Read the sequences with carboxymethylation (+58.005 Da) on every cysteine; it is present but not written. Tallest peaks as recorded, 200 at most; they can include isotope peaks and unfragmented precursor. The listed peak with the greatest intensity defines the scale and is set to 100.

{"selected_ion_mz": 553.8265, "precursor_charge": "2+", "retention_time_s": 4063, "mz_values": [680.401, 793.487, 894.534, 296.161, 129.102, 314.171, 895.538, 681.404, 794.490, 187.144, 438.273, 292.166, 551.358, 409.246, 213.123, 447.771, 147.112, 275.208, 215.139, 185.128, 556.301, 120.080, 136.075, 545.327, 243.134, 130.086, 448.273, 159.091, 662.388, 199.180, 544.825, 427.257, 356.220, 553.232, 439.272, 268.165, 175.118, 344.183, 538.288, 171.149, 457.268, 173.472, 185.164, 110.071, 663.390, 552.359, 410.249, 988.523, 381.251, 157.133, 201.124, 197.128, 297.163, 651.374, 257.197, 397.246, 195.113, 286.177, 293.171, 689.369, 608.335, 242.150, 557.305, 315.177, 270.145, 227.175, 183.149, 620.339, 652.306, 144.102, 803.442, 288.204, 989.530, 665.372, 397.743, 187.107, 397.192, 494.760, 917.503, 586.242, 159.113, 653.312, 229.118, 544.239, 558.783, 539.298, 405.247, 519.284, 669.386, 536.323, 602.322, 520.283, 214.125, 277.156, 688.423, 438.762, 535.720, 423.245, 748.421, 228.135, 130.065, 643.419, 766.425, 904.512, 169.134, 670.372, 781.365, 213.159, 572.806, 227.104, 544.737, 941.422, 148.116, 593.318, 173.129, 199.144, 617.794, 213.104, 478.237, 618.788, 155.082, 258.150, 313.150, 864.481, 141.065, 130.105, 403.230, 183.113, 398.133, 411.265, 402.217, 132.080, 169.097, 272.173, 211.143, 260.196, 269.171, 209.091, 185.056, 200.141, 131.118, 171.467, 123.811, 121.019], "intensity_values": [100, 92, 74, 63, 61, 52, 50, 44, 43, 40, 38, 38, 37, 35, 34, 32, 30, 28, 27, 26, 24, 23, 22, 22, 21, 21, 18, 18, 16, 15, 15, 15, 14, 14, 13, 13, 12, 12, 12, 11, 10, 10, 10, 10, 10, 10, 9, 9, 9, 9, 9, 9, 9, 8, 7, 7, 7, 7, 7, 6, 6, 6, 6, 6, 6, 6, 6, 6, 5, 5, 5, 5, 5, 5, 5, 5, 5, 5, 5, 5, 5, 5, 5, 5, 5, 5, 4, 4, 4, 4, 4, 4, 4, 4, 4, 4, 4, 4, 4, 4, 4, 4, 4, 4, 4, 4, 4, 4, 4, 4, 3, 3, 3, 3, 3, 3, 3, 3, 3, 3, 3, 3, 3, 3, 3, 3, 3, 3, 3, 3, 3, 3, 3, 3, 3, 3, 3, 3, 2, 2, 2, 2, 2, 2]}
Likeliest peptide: LEALELYKK
Confidence in the match: 75%
Runners-up: n/a
Fragment ions: y(5) = 680.401, y(6) = 793.487, b(3)-H2O = 296.161, y(1)-H2O = 129.102, b(3) = 314.171, y(5) M+1 = 681.404, y(6) M+1 = 794.490, y(3) = 438.273, internal YK = 292.166, y(4) = 551.358, b(4)-H2O = 409.246, y(1) = 147.112, y(2) = 275.208, a(2) = 215.139, internal AL = 185.128, b(5) = 556.301, imm. Y = 136.075, b(2) = 243.134, y(1)-NH3 = 130.086, y(5)-H2O = 662.388, p-H2O++ = 544.825, b(4) = 427.257, internal LEL = 356.220, b(5)-H2O = 538.288, y(5)-H2O M+1 = 663.390, y(4) M+1 = 552.359, b(4)-H2O M+1 = 410.249, internal AL-CO = 157.133, b(3)-H2O M+1 = 297.163, b(6)-H2O = 651.374, y(2)-H2O = 257.197, y(6)++ = 397.246, a(3) = 286.177, internal YK M+1 = 293.171, b(5) M+1 = 557.305, b(3) M+1 = 315.177, internal LELY = 519.284, b(6) = 669.386, internal LY = 277.156, y(1) M+1 = 148.116, y(1)-H2O M+1 = 130.105

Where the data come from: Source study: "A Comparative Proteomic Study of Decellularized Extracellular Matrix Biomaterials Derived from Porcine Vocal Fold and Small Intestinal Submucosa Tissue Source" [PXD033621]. The sample was prepared from Sus scrofa. The sample: material: vocal fold; treatment: decellularized. The digest was prepared with trypsin. The peptides were measured on Orbitrap Fusion.